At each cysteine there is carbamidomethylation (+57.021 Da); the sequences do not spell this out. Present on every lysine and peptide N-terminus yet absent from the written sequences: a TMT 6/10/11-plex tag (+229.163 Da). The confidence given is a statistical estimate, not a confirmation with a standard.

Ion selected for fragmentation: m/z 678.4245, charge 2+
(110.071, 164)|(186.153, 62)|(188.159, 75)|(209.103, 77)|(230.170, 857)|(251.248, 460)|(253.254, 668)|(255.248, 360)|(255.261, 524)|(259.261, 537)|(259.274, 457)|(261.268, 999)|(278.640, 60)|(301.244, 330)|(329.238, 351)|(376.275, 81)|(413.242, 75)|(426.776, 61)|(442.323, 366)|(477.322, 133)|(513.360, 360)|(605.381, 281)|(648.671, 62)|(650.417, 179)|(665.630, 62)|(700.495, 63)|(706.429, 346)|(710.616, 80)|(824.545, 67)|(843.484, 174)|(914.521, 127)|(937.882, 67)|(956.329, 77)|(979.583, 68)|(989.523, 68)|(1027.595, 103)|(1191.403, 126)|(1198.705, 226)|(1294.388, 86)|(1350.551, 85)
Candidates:
- VLAHTQTK, probability 0.99
Molecular formula: C55[13C]8H108N14[15N]2O16 | Error: +0.5 ppm | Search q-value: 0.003 | Taxon: Mytilus galloprovincialis | Precursor neutral mass: 1354.834 Da | Stretches of unproven order: none
Matched peaks: 376.275 = y1 | 477.322 = y2 | 605.381 = y3 | 706.429 = y4 | 843.484 = y5 | 914.521 = y6 | 329.238 = b1 | 442.323 = b2 | 513.360 = b3 | 650.417 = b4 | 413.242 = y5-H2O^2+ | 301.244 = a1 | 110.071 = imm(H) | 230.170 = intact tag

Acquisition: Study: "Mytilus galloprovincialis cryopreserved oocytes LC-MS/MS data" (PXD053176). Sample from Mytilus galloprovincialis. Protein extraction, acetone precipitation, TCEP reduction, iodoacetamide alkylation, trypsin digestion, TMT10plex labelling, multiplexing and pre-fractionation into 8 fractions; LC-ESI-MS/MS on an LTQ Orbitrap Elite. Sample conditions: material: oocytes; multiplexed conditions: seawater control, DMSO 1.5 M, ethylene glycol 1.5 M, each cryoprotectant with flash freezing or monitored slow freezing; fraction: 7. The digest was prepared with trypsin. Recorded on LTQ Orbitrap Elite.